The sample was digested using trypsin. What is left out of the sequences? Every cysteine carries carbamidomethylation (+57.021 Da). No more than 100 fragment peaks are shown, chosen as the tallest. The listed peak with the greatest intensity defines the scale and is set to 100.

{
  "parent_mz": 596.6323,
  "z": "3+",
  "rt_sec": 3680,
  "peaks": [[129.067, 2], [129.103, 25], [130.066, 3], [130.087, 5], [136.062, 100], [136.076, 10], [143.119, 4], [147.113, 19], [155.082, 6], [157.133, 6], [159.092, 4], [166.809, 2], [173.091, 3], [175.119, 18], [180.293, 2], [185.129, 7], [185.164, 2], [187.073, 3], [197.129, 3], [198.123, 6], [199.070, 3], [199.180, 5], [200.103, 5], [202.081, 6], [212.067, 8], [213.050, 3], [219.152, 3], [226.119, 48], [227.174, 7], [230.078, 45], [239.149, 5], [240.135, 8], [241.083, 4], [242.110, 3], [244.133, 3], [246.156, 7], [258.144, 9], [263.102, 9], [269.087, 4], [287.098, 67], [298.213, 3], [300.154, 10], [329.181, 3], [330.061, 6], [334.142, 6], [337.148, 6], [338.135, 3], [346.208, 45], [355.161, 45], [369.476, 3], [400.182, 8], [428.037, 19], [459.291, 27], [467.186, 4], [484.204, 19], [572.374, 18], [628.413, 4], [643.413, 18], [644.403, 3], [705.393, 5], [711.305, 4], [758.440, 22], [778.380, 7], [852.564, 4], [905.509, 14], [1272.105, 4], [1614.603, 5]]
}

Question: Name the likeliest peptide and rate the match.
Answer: DNGLPQEEFDALIAQK (confidence 99%)

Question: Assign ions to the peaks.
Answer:
y1	147.113
y3	346.208
y4	459.291
y5	572.374
y6	643.413
y7	758.440
y8	905.509
b2	230.078
b3	287.098
b4	400.182
y1-18	129.103
y1-17	130.087
y2-17	258.144
y3-17	329.181
b2-18	212.067
b2-17	213.050
b3-18	269.087
a2	202.081
int. AL-28	157.133
int. AL	185.129
int. PQ-28	198.123
int. LI-28	199.180
int. AQ	200.103
int. PQ	226.119
int. LI	227.174
int. FD	263.102
int. ALI	298.213
int. DAL	300.154
int. FDA	334.142
int. PQE-18	337.148
int. PQE	355.161
int. PQEE	484.204

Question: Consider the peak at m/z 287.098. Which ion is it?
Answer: The signal at m/z 287.098 corresponds to b3, namely the first 3 residues (DNG), charge 1+.

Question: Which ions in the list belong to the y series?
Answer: y1, y3, y4, y5, y6, y7 and y8.